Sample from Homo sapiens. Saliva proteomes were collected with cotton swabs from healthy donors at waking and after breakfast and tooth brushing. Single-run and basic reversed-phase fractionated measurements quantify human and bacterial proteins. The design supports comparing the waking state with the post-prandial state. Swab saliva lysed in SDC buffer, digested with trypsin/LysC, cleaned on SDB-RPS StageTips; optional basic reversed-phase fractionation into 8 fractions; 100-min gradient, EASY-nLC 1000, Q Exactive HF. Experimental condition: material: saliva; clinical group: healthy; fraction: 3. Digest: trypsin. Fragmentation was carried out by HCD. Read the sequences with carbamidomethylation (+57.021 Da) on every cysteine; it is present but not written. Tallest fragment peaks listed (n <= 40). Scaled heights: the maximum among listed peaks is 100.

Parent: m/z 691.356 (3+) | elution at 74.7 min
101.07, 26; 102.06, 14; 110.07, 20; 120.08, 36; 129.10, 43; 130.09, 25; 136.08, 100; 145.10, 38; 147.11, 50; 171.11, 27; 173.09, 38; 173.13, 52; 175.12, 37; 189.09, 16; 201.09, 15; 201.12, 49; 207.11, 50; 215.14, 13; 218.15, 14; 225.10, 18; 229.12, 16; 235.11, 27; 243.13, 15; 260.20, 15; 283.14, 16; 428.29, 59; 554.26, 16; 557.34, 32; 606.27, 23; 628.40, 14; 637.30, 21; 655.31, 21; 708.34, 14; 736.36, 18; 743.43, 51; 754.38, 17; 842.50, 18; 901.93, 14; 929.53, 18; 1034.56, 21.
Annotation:
147.11 y1
218.15 y2
428.29 y4
628.40 y6
743.43 y7
842.50 y8
929.53 y9
225.10 b2
554.26 b5
655.31 b6
754.38 b7
129.10 y1-H2O
130.09 y1-NH3
201.12 y2-NH3
637.30 b6-H2O
736.36 b7-H2O
102.06 immonium E
110.07 immonium H
Assignment: SHTEVTVTSSNSVDSLPLAK - 0.99
Modified residues: none | Elemental formula: C87H146N24O34 | Organism: Homo sapiens | Neutral mass: 2071.046 Da | Residues the ladder does not order: S1-H2, T3-V5, T8-N11, S15-L16, P17-L18